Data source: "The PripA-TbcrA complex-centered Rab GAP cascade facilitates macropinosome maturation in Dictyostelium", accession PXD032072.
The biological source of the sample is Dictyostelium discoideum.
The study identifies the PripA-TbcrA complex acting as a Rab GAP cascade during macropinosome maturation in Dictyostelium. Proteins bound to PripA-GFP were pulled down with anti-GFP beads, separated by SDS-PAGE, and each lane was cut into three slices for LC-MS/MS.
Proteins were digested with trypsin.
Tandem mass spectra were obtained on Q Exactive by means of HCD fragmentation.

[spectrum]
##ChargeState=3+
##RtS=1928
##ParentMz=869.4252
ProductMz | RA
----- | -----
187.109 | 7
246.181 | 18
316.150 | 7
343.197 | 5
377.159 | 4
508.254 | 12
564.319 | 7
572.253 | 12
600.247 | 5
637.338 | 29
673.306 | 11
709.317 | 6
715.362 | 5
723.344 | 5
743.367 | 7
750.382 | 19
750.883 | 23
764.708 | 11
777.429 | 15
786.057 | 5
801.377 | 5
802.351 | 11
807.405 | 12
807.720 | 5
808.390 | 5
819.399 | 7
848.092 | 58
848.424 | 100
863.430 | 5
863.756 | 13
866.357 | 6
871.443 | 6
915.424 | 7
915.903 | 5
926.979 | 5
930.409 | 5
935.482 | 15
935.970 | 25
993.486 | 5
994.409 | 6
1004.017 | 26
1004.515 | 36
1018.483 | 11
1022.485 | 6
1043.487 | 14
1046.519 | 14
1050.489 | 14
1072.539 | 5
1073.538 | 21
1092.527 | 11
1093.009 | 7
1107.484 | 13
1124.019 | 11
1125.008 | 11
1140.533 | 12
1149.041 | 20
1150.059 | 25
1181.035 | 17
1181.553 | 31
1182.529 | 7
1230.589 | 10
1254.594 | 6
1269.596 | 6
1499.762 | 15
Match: SVEM(ox)HHEQLPEARPGDNVGFNVK
Confidence: 0.99
Modifications: oxidation on M4
Formula: C111H172N34O37S
Explained intensity: 66%
Neutral mass: 2605.254 Da
Fragment ions: y2 at 246.181, y5 at 564.319, y7 at 777.429, y10 at 1046.519, y12++ at 637.338, y14 at 1499.762, y14++ at 750.382, y17++ at 935.482, y18++ at 1004.017, y19++ at 1072.539, b2 at 187.109, b3 at 316.150, b5 at 600.247, b7 at 866.357, b8 at 994.409, b9 at 1107.484, b16++ at 915.424, b19++ at 1050.489, b20++ at 1124.019, b21++ at 1181.035, b22++ at 1230.589, y3-NH3 at 343.197, y17-NH3++ at 926.979, b6-CH4SO at 673.306, b7-CH4SO at 802.351, b8-CH4SO at 930.409, b11-CH4SO at 1269.596, a5 at 572.253, prec-CH4SO+++ at 848.092, prec-H2O+++ at 863.430, prec-NH3+++ at 863.756, int(HEQL) at 508.254, y14++ M+1 at 750.883, prec-CH4SO+++ M+1 at 848.424, y18++ M+1 at 1004.515